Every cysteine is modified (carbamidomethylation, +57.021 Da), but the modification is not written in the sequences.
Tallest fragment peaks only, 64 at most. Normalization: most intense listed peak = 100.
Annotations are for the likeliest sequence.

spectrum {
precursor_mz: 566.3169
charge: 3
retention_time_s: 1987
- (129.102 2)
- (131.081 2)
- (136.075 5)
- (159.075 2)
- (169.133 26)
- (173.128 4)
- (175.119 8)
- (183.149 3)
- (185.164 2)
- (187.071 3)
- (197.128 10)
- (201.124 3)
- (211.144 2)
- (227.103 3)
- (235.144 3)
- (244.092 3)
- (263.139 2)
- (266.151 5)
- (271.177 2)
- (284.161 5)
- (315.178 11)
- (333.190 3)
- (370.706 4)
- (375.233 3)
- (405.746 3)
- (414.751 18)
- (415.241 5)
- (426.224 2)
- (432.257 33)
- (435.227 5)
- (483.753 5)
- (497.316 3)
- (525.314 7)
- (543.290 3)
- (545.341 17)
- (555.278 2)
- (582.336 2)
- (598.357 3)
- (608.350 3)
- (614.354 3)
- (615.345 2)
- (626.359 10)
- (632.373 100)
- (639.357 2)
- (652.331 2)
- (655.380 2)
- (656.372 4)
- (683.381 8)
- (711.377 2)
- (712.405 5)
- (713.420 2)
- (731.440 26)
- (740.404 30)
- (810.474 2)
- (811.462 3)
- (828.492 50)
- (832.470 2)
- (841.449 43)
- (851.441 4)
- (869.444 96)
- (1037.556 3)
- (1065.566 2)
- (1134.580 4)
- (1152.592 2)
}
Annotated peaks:
y1: 175.119
y3: 375.233
y4: 432.257
y5: 545.341
y6: 632.373
y7: 731.440
y8: 828.492
y8^2: 414.751
b2: 159.075
b3: 315.178
b5: 525.314
b6: 626.359
b7: 683.381
b8: 740.404
b8^2: 370.706
b9: 869.444
b9^2: 435.227
b10^2: 483.753
b11: 1065.566
b12: 1152.592
y2-NH3: 271.177
y6-H2O: 614.354
y6-NH3: 615.345
y8-H2O: 810.474
y8-NH3: 811.462
y8-H2O^2: 405.746
b6-H2O: 608.350
b7-H2O^2: 333.190
b9-H2O: 851.441
b9-H2O^2: 426.224
b12-H2O: 1134.580
a2: 131.081
a5: 497.316
a8: 712.405
a9: 841.449
internal-PV-CO: 169.133
internal-SL-CO: 173.128
internal-PL-CO: 183.149
internal-GE: 187.071
internal-PV: 197.128
internal-SL: 201.124
internal-PL: 211.144
internal-EP: 227.103
internal-GGE: 244.092
internal-PVS-H2O: 266.151
internal-PVS: 284.161
internal-PLTGGE: 555.278
Best match: SARPLTGGEPVSLGSLR [0.99]
Mods: none; Molecular formula: C72H125N23O24; Theoretical neutral mass: 1695.9268 Da; Taxon: Mus musculus; Measured neutral mass: 1695.929 Da; Termini: one end was not made by the enzyme

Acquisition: Sample: Mus musculus. The study asks how amino acids regulate ammonia removal and shows that SIRT4 removes lysine carbamylation from ornithine transcarbamylase (OTC K307) to inactivate it. These two runs are carbamyl-lysine-enriched peptide analyses of mouse liver, used to screen for carbamylated proteins. Conditions of this sample: material: liver; extract: carbamyl-lysine peptide immunoenrichment. Peptides were generated by digestion with trypsin. Spectra were acquired by HCD fragmentation; the instrument was Orbitrap Fusion Lumos.